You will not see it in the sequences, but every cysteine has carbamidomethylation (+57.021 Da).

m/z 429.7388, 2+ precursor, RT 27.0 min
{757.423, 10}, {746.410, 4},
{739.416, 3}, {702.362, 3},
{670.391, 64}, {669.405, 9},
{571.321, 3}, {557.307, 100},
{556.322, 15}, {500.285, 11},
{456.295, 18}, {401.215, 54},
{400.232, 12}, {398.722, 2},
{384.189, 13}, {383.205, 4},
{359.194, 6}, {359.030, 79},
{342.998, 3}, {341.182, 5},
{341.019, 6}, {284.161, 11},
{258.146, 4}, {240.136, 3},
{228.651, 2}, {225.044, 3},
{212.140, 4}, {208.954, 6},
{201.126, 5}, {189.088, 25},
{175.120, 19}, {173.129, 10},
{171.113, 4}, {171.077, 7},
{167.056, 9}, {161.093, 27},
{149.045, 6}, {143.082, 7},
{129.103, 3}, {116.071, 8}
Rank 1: TSLGVPQ(deam)R
Assignment confidence: 99%
Runners-up: none
Modifications: deamidation on Q7 | Molecular formula: C36H63N11O13 | Measured neutral mass: 857.463 Da
Peak identities: a2 at 161.093, b2-H2O at 171.077, int LG at 171.113, int SL-CO at 173.129, y1 at 175.120, b2 at 189.088, int SL at 201.126, int SLG-H2O at 240.136, int SLG at 258.146, b3-H2O at 284.161, b4-H2O at 341.182, b4 at 359.194, y3-H2O at 383.205, y3-NH3 at 384.189, y3 at 401.215, y4 at 500.285, y5 at 557.307, y6 at 670.391, y7-H2O at 739.416, y7 at 757.423

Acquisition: The sample was taken from Homo sapiens. The digest was prepared with trypsin. Fragmentation method: HCD.